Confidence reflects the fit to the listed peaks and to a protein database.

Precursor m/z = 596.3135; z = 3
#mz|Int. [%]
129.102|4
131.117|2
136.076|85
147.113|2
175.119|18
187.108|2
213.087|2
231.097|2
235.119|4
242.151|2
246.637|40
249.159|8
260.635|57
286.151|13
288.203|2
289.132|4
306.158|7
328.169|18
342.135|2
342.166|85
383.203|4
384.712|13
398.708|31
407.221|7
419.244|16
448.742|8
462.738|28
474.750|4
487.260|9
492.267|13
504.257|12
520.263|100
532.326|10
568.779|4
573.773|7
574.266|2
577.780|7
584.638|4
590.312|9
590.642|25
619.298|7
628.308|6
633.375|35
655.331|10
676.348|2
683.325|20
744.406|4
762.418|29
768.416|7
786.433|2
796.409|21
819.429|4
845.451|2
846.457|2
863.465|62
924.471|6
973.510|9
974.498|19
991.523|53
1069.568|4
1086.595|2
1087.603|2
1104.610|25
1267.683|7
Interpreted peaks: Y immonium at 136.076 | y1 at 175.119 | internal TE-18 at 213.087 | internal TE at 231.097 | internal PH at 235.119 | internal LQ at 242.151 | b4(2+) at 260.635 | b2 at 286.151 | y2-17 at 289.132 | y2 at 306.158 | b5(2+) at 342.166 | b3 at 383.203 | b6(2+) at 398.708 | y3 at 419.244 | b7(2+) at 462.738 | y8-18(2+) at 487.260 | a4 at 492.267 | b8-18(2+) at 504.257 | b4 at 520.263 | y4 at 532.326 | b9-18(2+) at 568.779 | b9(2+) at 577.780 | p-18(3+) at 590.312 | p-17(3+) at 590.642 | b10-18(2+) at 619.298 | b10(2+) at 628.308 | y5 at 633.375 | a5 at 655.331 | b5 at 683.325 | y6-18 at 744.406 | y6 at 762.418 | a6 at 768.416 | b6 at 796.409 | y7-18 at 845.451 | y7-18 isotope at 846.457 | y7 at 863.465 | b7 at 924.471 | y8-18 at 973.510 | y8-17 at 974.498 | y8 at 991.523 | y9-18 at 1086.595 | y9-18 isotope at 1087.603 | y9 at 1104.610 | y10 at 1267.683
Proposed sequence: REPHYLQTETILMR
Confidence: confident, 99%
Calculated monoisotopic mass: 1785.9196 Da
Precursor error: -0.5 ppm
Matched intensity: 87%
Taxon: Paracoccus denitrificans
Stretches of unproven order: R1-E2

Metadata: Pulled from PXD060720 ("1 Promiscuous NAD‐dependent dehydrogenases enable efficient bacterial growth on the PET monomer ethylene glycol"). The sample comes from Paracoccus denitrificans SD1. The sample: material: cells. Digestion enzyme: trypsin. MS instrument: Orbitrap Exploris 480 | fragmentation: HCD.